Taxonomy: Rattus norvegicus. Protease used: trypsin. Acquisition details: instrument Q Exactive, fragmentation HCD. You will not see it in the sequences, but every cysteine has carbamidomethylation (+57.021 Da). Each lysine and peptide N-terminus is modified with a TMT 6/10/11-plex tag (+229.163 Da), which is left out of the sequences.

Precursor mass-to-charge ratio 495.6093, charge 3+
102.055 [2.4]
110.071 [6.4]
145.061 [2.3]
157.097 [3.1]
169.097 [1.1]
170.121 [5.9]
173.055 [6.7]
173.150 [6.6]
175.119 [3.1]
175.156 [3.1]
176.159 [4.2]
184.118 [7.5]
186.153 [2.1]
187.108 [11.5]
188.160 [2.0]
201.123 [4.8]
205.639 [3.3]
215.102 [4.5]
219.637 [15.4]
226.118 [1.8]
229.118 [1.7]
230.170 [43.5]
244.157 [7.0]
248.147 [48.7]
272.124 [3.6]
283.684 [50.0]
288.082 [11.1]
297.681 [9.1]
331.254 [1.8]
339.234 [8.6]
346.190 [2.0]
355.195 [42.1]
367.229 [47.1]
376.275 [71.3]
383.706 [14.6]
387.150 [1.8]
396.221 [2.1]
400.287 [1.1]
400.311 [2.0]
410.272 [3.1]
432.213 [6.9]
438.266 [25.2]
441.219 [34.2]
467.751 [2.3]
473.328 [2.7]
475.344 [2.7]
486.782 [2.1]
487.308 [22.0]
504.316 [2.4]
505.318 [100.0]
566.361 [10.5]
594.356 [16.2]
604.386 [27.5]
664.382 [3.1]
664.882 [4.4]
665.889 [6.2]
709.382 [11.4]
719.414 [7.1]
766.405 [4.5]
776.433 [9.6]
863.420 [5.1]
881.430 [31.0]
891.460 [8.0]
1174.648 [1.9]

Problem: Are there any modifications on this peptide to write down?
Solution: No reportable modification.

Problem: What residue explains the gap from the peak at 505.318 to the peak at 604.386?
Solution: The step is 99.068; valine (V) has residue mass 99.068 and matches it.

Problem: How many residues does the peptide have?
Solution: A total of 10 residues.

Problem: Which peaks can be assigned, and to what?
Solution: 102.055 immonium E; 110.071 immonium H; 145.061 int DG-CO; 157.097 int GV; 173.055 int DG; 184.118 b1^2; 187.108 int VD-CO; 201.123 int VE-CO; 215.102 int VD; 219.637 b2^2; 229.118 int VE; 230.170 tag ion; 244.157 y2-H2O^2; 248.147 b3^2; 272.124 int GVD; 288.082 int DGD; 297.681 b4^2; 339.234 a1; 346.190 b5-H2O^2; 355.195 b5^2; 367.229 b1; 376.275 y1; 383.706 b6^2; 387.150 int VDGD; 410.272 a2; 432.213 b7-H2O^2; 438.266 b2; 441.219 b7^2; 487.308 y2-H2O; 505.318 y2; 566.361 a4; 594.356 b4; 604.386 y3; 709.382 b5; 719.414 y4; 766.405 b6; 776.433 y5; 863.420 b7-H2O; 881.430 b7; 891.460 y6

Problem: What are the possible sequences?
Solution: HAGVDGDVEK
Probability: 99%
Other possibilities: none

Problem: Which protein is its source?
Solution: RB binding protein 6, ubiquitin ligase (Rbbp6, A0ABK0LEQ4), residues 1787 to 1796.